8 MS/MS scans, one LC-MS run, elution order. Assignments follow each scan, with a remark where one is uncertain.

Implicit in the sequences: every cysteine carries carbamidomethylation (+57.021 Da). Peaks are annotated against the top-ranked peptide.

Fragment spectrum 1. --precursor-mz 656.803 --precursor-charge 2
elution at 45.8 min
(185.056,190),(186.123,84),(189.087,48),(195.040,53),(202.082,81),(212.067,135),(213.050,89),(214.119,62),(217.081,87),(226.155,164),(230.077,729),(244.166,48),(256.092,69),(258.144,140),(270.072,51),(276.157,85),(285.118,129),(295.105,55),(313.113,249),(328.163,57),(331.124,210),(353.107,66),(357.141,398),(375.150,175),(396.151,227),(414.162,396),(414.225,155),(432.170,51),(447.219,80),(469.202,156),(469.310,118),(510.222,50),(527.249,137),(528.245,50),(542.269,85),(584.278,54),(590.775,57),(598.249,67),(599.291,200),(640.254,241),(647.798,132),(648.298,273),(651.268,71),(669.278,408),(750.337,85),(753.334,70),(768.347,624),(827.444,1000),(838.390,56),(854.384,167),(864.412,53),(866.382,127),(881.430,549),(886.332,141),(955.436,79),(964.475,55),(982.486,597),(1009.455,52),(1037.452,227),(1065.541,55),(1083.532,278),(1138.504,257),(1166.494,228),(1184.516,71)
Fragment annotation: 202.082 [a2+] | 212.067 [b2-H2O+] | 213.050 [b2-NH3+] | 230.077 [b2+] | 258.144 [y2-H2O+] | 276.157 [y2+] | 313.113 [b3-H2O+] | 331.124 [b3+] | 414.162 [b4-H2O+] | 432.170 [b4+] | 447.219 [y4+] | 527.249 [b5-H2O+] | 542.269 [y10++] | 590.775 [y11-NH3++] | 598.249 [y5+] | 599.291 [y11++] | 647.798 [precursor-H2O++] | 648.298 [precursor-NH3++] | 651.268 [y6-H2O+] | 669.278 [y6+] | 750.337 [y7-H2O+] | 768.347 [y7+] | 838.390 [a8+] | 864.412 [y8-NH3+] | 866.382 [b8+] | 881.430 [y8+] | 964.475 [y9-H2O+] | 982.486 [y9+] | 1009.455 [a10+] | 1037.452 [b10+] | 1083.532 [y10+] | 1138.504 [a11+] | 1166.494 [b11+]
Peptide: DNTTIVAEGNEK and a sodium ion in place of a proton (+21.982 Da), position not fixed by the fragments (90%)

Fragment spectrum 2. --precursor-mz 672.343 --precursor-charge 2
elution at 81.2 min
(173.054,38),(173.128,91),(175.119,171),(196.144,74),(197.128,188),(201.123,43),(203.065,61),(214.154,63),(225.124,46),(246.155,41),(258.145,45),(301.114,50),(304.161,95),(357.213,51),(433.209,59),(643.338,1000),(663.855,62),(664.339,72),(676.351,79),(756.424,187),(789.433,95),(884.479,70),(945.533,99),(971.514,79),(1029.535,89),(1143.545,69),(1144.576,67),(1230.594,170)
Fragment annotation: 173.054 [internal-DG] | 173.128 [a2+] | 175.119 [y1+] | 201.123 [b2+] | 203.065 [internal-SD] | 304.161 [y2+] | 643.338 [y5+] | 756.424 [y6+] | 884.479 [y7+] | 971.514 [y8+] | 1230.594 [y11+]
Peptide: ISDGSQIPIEQ(deam)R (99%)
Mods: deamidation on Q11; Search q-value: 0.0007; Residues the ladder does not order: D3-G4, P8-E10

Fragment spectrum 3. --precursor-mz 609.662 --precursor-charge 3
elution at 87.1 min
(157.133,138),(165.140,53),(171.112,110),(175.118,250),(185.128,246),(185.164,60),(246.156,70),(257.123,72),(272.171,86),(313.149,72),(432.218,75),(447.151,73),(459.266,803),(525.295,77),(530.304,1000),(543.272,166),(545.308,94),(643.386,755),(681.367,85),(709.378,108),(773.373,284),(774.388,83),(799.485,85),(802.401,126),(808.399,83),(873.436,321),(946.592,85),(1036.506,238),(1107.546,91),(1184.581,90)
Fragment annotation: 157.133 [internal-IA-CO] | 171.112 [internal-AV] | 175.118 [y1+] | 185.128 [internal-IA] | 257.123 [internal-AGGA] | 313.149 [internal-ASPG] | 459.266 [y5+] | 530.304 [y6+] | 543.272 [b11++] | 643.386 [y7+] | 773.373 [b7+] | 799.485 [y9+] | 1184.581 [b12+]
Peptide: VMMRPASPGTGVIAGGAVR (45%); alternatively VMM(ox)RPAAPGTGVIAGGAVR (20%); alternatively VM(ox)MRPAAPGTGVIAGGAVR (20%); alternatively something else (15%)

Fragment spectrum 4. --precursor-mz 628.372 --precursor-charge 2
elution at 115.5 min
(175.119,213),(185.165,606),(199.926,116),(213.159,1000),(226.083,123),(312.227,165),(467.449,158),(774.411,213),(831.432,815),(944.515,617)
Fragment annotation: 175.119 [y1+] | 185.165 [a2+] | 213.159 [b2+] | 312.227 [b3+] | 774.411 [y8+] | 831.432 [y9+] | 944.515 [y10+]
Peptide: VLVLGGAEGATLR (85%); alternatively something else (15%)
Mods: none; Residues the ladder does not order: V1-L2, G6-L12

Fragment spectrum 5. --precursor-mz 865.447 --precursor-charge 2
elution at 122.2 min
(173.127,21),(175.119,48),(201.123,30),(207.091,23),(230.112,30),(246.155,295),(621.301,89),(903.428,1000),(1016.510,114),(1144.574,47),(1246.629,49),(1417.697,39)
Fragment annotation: 173.127 [a2+] | 175.119 [y1+] | 201.123 [b2+] | 230.112 [internal-TQ] | 246.155 [y2+] | 621.301 [y5+] | 903.428 [y8+] | 1016.510 [y9+] | 1144.574 [y10+]
Peptide: VTIGNTQIPANPYDAR (90%)
Mods: none; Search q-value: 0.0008; Cleavage: one end was not made by the enzyme; Residues the ladder does not order: V1-T2, I3-T6, P9-N11, P12-D14

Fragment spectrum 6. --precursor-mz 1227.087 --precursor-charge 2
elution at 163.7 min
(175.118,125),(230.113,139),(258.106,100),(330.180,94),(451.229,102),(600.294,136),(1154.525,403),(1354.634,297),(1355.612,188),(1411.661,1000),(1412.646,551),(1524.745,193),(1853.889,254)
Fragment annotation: none made
Peptide: no peptide assigned

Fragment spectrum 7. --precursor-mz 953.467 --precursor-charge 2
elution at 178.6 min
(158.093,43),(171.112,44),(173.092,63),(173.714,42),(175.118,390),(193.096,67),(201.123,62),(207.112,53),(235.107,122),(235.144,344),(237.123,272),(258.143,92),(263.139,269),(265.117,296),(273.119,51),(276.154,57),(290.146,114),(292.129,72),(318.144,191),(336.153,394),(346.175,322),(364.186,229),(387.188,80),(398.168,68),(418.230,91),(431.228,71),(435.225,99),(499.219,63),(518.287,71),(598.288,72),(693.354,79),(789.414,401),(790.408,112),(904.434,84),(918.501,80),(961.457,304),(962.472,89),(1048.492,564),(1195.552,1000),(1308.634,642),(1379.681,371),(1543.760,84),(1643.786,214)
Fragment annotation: none made
Peptide: not identified

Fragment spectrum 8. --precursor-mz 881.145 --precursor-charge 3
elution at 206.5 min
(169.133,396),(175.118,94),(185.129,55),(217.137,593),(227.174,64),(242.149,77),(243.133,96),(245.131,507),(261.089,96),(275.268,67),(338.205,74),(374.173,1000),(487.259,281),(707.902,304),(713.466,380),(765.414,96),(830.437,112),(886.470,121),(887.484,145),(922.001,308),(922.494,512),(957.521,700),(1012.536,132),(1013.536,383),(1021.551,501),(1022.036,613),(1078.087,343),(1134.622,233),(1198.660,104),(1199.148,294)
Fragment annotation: 175.118 [y1+] | 185.129 [internal-AI] | 227.174 [internal-LL] | 242.149 [internal-LQ] | 243.133 [internal-IE] | 374.173 [b3+] | 487.259 [b4+] | 707.902 [y12++] | 713.466 [y6+] | 765.414 [y13++] | 886.470 [y15++] | 922.001 [y16++] | 957.521 [y17++] | 1012.536 [b18-H2O++] | 1021.551 [y18++] | 1078.087 [y19++] | 1134.622 [y20++]
Peptide: VME(me)LLQAAIEDTVSRED(me)LAILQR (15%); alternatively VME(me)LLQAAIEDTVSRE(me)DLAILQR (10%); alternatively something else (75%)

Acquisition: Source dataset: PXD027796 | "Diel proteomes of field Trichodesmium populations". Sample details: organism: Trichodesmium; material: colonies of mixed morphology; setting: open ocean surface, subtropical Atlantic; extract: SDS protein extract, tryptic digest. Proteins were digested with trypsin. Run on Q Exactive HF.